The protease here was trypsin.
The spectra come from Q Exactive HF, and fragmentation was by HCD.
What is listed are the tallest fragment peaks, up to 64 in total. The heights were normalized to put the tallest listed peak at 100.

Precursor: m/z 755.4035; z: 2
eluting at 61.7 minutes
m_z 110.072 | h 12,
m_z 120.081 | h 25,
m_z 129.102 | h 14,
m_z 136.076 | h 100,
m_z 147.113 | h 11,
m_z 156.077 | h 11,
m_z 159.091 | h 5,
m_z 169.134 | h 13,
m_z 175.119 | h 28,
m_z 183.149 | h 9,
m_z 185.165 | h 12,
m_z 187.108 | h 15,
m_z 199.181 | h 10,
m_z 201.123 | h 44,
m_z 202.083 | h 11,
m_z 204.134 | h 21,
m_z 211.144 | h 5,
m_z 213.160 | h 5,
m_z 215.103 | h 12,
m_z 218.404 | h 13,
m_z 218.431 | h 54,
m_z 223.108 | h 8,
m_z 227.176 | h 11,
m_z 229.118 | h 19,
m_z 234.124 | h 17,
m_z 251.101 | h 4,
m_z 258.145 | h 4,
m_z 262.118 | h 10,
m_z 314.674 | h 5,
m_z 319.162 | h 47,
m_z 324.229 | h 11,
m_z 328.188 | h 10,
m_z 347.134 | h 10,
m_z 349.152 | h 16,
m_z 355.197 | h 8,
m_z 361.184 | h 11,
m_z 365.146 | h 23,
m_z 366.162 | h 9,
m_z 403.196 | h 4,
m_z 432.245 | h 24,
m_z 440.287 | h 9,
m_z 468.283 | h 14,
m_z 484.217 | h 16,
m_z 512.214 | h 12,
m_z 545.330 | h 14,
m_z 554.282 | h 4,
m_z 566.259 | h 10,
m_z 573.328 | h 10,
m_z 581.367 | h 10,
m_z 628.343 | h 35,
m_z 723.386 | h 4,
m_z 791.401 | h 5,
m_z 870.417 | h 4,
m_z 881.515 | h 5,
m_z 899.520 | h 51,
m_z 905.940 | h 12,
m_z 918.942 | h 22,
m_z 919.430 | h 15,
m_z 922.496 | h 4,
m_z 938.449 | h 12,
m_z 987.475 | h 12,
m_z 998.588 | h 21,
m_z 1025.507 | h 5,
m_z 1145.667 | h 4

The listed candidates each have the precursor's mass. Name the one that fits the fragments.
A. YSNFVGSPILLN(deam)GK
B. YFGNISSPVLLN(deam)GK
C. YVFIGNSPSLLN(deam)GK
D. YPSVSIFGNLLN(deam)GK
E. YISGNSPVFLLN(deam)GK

YSNFVGSPILLN(deam)GK (A). Ion types: b and y; matched: 12 for A, 5 for B, 5 for C, 5 for D and 5 for E.

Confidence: near certain
Annotation: imm(Y) = 136.076, y9 = 899.520, y3 = 319.162, int. LN(deam)-CO = 201.123, imm(F) = 120.081, y4 = 432.245, b3 = 365.146, y10 = 998.588, y2 = 204.134, int. LN(deam) = 229.118, int. NF-CO = 234.124, int. SNF = 349.152, a4 = 484.217, y2-NH3 = 187.108, y1-H2O = 129.102, y5 = 545.330, b4 = 512.214, int. IL = 227.176, y1 = 147.113, int. PIL = 324.229, int. SN = 202.083, int. NF = 262.118, b3-H2O = 347.134, y11++ = 573.328, int. IL-CO = 199.181, int. PI-CO = 183.149, a2 = 223.108, int. GSPI = 355.197, int. PI = 211.144, y9-H2O = 881.515, b2 = 251.101, y11 = 1145.667